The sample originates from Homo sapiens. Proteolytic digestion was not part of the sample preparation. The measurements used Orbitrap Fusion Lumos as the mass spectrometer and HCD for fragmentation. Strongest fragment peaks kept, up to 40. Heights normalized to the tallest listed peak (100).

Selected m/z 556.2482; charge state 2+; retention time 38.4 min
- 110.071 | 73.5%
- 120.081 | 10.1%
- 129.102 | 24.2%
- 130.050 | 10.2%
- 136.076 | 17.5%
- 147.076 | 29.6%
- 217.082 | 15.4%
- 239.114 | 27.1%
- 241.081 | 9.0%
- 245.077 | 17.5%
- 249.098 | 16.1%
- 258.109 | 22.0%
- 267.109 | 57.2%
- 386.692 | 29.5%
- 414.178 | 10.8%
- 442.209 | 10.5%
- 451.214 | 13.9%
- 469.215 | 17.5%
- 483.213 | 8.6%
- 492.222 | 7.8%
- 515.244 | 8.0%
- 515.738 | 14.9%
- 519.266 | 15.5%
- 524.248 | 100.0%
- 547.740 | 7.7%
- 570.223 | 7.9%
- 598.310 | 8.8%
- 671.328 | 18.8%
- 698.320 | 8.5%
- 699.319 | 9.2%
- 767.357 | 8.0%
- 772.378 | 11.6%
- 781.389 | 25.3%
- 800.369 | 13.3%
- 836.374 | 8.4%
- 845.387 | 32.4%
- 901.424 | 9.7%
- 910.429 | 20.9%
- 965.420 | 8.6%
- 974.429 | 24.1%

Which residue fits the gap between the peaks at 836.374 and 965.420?
With a residue mass of 129.043, glutamate (E) matches the gap of 129.046.

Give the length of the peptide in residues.
Its length is 8 residues.

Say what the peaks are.
524.248: prec-CH4SO(2+) | 110.071: immonium H | 267.109: b2 | 845.387: y6 | 147.076: y1 | 239.114: a2 | 781.389: y6-CH4SO | 974.429: y7 | 258.109: y2-H2O | 910.429: y7-CH4SO | 671.328: b5-H2O | 249.098: b2-H2O | 772.378: b6-CH4SO | 414.178: b3 | 130.050: y1-NH3 | 120.081: immonium F | 901.424: b7-CH4SO | 965.420: b7 | 483.213: b7(2+) | 698.320: y5 | 836.374: b6 | 570.223: y4 | 547.740: prec-NH3(2+)

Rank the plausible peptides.
HEFKFM(ox)EQ
Confidence: 0.99
Could also be: none

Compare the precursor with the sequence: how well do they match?
Compared with the calculated m/z (556.2475), the error amounts to +1.3 ppm.